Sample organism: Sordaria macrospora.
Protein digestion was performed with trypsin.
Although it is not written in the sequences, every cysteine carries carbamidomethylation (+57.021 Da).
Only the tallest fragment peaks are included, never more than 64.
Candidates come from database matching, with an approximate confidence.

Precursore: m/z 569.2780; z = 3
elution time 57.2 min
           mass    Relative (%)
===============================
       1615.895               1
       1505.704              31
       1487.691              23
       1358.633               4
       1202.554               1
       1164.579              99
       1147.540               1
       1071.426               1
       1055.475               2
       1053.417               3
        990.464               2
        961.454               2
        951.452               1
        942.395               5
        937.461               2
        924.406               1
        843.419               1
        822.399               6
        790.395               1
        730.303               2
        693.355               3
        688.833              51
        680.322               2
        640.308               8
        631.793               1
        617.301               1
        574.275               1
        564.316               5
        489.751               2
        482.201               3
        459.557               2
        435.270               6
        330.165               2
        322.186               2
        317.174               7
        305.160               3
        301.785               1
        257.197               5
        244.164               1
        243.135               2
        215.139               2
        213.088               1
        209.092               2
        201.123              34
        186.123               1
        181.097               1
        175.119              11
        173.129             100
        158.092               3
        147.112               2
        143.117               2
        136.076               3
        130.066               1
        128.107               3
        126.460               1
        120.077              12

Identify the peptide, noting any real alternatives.
- SLEPDWREEEIFR 0.99

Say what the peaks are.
{"y1": 175.12, "y2": 322.19, "y3": 435.27, "y4": 564.32, "y5": 693.36, "y6": 822.40, "y7 2+": 489.75, "y8": 1164.58, "y9 2+": 640.31, "y10 2+": 688.83, "y10 3+": 459.56, "y11": 1505.70, "b2": 201.12, "b3": 330.17, "y1-NH3": 158.09, "y2-NH3": 305.16, "y8-NH3": 1147.54, "y8-NH3 2+": 574.28, "y9-NH3 2+": 631.79, "y10-H2O": 1358.63, "y10-NH3 2+": 680.32, "y11-H2O": 1487.69, "a2": 173.13, "int PD": 213.09, "int LE-CO": 215.14, "int LE": 243.14}